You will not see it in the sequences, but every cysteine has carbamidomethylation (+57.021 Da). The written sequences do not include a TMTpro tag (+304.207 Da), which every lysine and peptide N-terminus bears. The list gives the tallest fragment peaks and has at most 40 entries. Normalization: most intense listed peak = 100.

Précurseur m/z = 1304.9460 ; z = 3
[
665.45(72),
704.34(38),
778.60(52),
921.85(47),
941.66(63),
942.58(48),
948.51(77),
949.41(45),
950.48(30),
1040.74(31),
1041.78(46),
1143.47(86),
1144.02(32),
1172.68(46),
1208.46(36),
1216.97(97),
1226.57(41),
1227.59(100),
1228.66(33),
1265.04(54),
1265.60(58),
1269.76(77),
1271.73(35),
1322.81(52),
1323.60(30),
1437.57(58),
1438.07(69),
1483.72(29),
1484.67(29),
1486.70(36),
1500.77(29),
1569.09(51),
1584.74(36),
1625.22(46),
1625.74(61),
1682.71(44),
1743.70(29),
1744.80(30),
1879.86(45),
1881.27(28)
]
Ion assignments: y3 at 665.45; b3 at 704.34; y4 at 778.60; y5 at 941.66; y5+i at 942.58; b5 at 948.51; b5+i at 949.41; y6 at 1040.74; b16(2+) at 1143.47; b7 at 1226.57; b18(2+) at 1265.04; y8 at 1269.76; b19(2+) at 1322.81; b21(2+) at 1437.57; b9 at 1484.67; b22(2+) at 1486.70; y12 at 1743.70; y12+i at 1744.80
Likeliest peptide: RQDEDYDEQ(deam)VEESLQDEDDNDVYILTK
Estimated confidence: 0.45
Next best: RQ(deam)DEDYDEQVEESLQDEDDNDVYILTK (prob. 0.25); RQDEDYDEQVEESLQ(deam)DEDDNDVYILTK (prob. 0.10)
The fragments leave the site open.
Protein match: Importin-5 (IPO5, O00410)
Location: 815-841
Species: Homo sapiens

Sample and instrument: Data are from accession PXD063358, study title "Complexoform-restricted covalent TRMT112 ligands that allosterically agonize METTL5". The sample was obtained from Homo sapiens. Experimental condition: strain: Ramos; material: cells; extract: streptavidin enrichment of probe-labelled proteins (protein-directed ABPP); method: TMT multiplex, MS3, Orbitrap; multiplexed conditions: DMSO or competitors FWG-1A, FWG-1B, FWG-2A, FWG-2B (50 µM, 3 h) followed by alkyne probes FWG-3A, FWG-3B, FWG-4A, FWG-4B (10 µM, 1 h); fraction: 03. The digestion used trypsin. These are CID spectra. Low-resolution MS/MS; allow 0.5 m/z on fragment masses.